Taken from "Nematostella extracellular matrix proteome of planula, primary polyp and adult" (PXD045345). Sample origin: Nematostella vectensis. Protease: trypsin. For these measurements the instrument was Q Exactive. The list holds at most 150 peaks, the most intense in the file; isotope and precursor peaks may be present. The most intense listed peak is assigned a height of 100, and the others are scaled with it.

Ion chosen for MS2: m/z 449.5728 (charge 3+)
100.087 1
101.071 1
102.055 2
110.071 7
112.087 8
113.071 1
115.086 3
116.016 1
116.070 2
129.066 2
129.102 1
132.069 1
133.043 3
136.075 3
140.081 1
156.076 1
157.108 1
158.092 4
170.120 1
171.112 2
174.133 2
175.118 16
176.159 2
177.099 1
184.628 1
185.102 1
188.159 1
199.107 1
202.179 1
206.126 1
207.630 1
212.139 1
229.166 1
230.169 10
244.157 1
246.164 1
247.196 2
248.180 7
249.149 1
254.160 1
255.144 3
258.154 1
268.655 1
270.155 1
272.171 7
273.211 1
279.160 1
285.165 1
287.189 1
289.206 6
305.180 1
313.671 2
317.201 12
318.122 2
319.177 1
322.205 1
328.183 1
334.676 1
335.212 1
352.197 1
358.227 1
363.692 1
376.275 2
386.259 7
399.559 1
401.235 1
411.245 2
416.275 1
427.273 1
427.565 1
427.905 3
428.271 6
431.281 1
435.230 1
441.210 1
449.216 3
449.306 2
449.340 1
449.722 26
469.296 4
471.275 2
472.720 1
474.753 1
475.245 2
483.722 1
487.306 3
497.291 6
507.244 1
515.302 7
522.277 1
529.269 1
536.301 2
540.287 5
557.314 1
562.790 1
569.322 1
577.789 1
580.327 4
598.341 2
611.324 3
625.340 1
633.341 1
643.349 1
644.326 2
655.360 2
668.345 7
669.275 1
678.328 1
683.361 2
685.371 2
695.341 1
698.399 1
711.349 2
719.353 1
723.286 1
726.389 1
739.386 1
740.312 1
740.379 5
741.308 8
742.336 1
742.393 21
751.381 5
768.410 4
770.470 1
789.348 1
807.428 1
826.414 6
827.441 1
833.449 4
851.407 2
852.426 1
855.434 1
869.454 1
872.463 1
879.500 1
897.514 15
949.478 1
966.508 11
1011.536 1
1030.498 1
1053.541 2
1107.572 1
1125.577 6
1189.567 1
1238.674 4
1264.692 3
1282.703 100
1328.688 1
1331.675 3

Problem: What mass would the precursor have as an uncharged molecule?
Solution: 1345.697 Da, i.e. (m/z − 1.00728) × 3.

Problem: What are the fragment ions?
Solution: 175.12 [y1] | 317.20 [b1] | 966.51 [y9-CH4SO] | 230.17 [tag ion] | 112.09 [R-NH3 immonium] | 386.26 [a2] | 668.35 [y6-NH3] | 272.17 [y2] | 515.30 [b3] | 497.29 [b3-H2O] | 428.27 [y3] | 289.21 [a1] | 540.29 [y4-NH3] | 768.41 [y7-CH4SO] | 158.09 [y1-NH3] | 487.31 [a3] | 611.32 [y5-NH3] | 255.14 [y2-NH3] | 411.25 [y3-NH3] | 685.37 [y6] | 655.36 [b5-CH4SO] | 644.33 [b4-H2O] | 102.06 [E immonium] | 598.34 [b4-CH4SO] | 1030.50 [y9] | 254.16 [y2-H2O] | 1011.54 [b8-CH4SO] | 157.11 [y1-H2O] | 855.43 [b7-CH4SO] | 334.68 [y6-NH3^2] | 507.24 [y9-NH3^2] | 206.13 [y3-NH3^2] | 577.79 [b9-H2O^2] | 557.31 [y4] | 270.16 [y4-H2O^2] | 529.27 [b8-H2O^2] | 279.16 [y4^2] | 719.35 [b5] | 869.45 [y8-CH4SO]

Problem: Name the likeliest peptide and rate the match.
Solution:
1. (+229.16)-SPTM(+15.99)GAERPR (0.99)

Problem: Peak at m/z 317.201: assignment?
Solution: Ion b1 is the peak at m/z 317.201: the first residue (S), charge 1+.